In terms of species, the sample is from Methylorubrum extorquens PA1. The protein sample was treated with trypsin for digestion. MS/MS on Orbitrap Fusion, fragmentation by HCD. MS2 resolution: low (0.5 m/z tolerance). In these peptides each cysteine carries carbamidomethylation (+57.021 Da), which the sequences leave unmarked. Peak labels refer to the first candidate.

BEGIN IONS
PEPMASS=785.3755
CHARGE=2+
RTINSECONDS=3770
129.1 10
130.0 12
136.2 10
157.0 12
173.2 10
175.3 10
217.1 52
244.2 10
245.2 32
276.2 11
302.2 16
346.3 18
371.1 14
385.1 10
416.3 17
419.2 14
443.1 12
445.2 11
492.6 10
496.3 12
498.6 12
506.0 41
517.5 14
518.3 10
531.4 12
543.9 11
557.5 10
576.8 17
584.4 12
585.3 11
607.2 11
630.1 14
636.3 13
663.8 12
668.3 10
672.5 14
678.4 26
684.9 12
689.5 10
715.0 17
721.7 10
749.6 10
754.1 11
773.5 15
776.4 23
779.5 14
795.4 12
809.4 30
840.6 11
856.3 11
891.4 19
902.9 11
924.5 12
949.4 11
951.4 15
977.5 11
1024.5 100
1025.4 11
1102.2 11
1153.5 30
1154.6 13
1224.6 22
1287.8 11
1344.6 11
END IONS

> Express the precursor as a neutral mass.
Computed: 1568.736 Da. Method: (m/z − 1.00728) × 2.

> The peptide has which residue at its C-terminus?
Residue: arginine (R).

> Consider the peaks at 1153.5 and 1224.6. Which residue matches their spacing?
The match is alanine (A): gap 71.1, residue mass 71.0.

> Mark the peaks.
157.0 y1-18, 217.1 a2, 245.2 b2, 346.3 b3, 419.2 y3, 518.3 a5, 678.4 y6, 776.4 p-18^2, 809.4 y7, 1024.5 y10, 1025.4 y10 M+1, 1153.5 y11, 1154.6 y11 M+1, 1224.6 y12

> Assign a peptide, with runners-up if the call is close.
  MLTAEGSAMTASMLR | very high, 99%

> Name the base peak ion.
At m/z 1024.5: y10, corresponding to the last 10 residues (GSAMTASMLR), charge 1+.

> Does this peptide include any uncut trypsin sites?
Missed cleavages: none.

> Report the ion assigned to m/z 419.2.
m/z 419.2 is y3: the last 3 residues (MLR), charge 1+.

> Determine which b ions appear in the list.
b2 and b3.